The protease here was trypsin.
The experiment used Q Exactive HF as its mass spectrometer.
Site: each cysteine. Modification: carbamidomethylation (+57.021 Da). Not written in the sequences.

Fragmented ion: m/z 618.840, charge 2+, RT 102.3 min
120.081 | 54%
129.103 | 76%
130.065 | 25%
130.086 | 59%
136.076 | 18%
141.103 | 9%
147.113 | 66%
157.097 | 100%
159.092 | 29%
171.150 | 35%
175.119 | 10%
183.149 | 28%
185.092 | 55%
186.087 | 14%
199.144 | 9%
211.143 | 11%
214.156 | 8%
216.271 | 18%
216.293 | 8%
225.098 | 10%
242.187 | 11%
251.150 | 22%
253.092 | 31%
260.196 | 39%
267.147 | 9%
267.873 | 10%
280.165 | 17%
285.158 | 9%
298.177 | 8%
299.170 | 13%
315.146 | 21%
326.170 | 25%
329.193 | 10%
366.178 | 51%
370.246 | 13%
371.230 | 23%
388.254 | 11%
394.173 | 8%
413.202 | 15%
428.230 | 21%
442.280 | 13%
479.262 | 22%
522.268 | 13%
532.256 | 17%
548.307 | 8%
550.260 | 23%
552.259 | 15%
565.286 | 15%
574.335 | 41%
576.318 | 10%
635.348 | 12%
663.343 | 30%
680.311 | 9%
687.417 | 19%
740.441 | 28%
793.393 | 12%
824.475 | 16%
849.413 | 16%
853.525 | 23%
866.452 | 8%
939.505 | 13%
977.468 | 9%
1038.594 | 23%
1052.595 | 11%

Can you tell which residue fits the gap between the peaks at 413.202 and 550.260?
Gap: 137.058 | Match: histidine (H) | Residue mass: 137.059

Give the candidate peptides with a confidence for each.
SPLDHLWQLK
How sure: 0.99

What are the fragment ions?
y1 (147.113); y2 (260.196); y3 (388.254); y4 (574.335); y5 (687.417); y6 (824.475); y7 (939.505); y8 (1052.595); b2 (185.092); b3 (298.177); b4 (413.202); b5 (550.260); b6 (663.343); b7 (849.413); y1-H2O (129.103); y1-NH3 (130.086); y2-H2O (242.187); y3-H2O (370.246); y3-NH3 (371.230); b3-H2O (280.165); b5-H2O (532.256); a2 (157.097); a5 (522.268); a6 (635.348); int PL-CO (183.149); int PL (211.143); int DH-CO (225.098); int HL (251.150); int DH (253.092); int WQ (315.146); int PLD (326.170); int LDH (366.178); int LWQ (428.230); int LDHL (479.262); int DHLW (552.259); int HLWQ (565.286); Imm-W (159.092)